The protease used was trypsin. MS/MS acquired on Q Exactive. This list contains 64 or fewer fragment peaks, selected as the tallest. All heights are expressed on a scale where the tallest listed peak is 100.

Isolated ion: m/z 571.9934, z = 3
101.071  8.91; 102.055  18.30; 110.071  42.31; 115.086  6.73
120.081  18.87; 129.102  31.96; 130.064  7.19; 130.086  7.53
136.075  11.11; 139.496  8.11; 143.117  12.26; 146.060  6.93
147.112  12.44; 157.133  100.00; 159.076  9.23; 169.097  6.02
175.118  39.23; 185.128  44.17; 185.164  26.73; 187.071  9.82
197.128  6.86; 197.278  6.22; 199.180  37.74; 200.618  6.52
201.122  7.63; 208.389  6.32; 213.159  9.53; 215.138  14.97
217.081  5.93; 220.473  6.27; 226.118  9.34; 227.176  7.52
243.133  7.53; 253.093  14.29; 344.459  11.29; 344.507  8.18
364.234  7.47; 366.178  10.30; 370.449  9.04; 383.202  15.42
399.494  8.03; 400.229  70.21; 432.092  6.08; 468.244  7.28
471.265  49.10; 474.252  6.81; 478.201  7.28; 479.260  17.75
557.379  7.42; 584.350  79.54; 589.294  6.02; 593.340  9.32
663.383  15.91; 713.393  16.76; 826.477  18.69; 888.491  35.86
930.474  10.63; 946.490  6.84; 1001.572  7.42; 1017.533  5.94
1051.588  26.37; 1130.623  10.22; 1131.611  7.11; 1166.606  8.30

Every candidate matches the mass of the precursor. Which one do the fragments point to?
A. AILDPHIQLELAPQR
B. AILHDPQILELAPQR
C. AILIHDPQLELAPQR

Option C.

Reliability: very high, 99%
Interpreted peaks: y(1) 175.12, y(3) 400.23, y(3)++ 200.62, y(4) 471.27, y(5) 584.35, y(6) 713.39, y(7) 826.48, y(9) 1051.59, y(10) 1166.61, b(2) 185.13, b(6) 663.38, b(8) 888.49, b(9) 1001.57, b(10) 1130.62, y(3)-NH3 383.20, a(2) 157.13, internal AP 169.10, internal IL-CO 199.18, internal LE-CO 215.14, internal PQ 226.12, internal IL 227.18, internal LE 243.13, internal HD 253.09, internal LIH 364.23, internal IHD 366.18, internal PQLE 468.24, internal HDPQ 478.20, internal LIHD 479.26, immonium Q 101.07, immonium E 102.06, immonium H 110.07